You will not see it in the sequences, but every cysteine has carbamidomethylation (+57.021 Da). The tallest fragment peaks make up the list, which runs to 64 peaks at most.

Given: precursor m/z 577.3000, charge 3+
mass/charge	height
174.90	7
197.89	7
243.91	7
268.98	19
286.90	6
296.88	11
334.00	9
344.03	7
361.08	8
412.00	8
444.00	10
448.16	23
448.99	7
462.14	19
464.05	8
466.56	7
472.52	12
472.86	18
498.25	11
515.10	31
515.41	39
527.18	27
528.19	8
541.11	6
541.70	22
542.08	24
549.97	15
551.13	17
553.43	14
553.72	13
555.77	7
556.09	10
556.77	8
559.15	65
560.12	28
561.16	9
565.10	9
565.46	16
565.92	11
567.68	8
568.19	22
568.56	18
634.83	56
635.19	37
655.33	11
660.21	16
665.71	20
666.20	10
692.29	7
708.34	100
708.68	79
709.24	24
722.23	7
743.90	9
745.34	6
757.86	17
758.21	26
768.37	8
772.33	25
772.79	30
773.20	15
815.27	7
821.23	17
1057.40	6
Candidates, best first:
- ADGAM(ox)DASNLLKPALAR, probability 99%
Matched intensity: 41% | Bonds covered: 10 of 16 | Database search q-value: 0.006 | Observed mass: 1728.878 Da
Fragment assignments:
243.91	b3
462.14	b5
472.86	b10-H2O++ or y13+++
498.25	y9++
515.41	y15+++
527.18	y5
528.19	y5 isotope
542.08	y10++
553.72	y16+++
559.15	b6-H2O
560.12	b6-H2O isotope
634.83	y12++
655.33	y6
708.34	y13++
743.90	y14++
768.37	y7
772.79	y15++
1057.40	b11-H2O

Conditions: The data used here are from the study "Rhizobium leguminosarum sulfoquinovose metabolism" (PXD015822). The sample was obtained from Rhizobium cf. leguminosarum. Recorded for this sample: material: whole cell lysate; treatment: sulfoquinovose. Peptides were generated by digestion with trypsin. MS2 spectra: CID, acquired on LTQ Orbitrap Elite. Fragment tolerance: 0.5 m/z.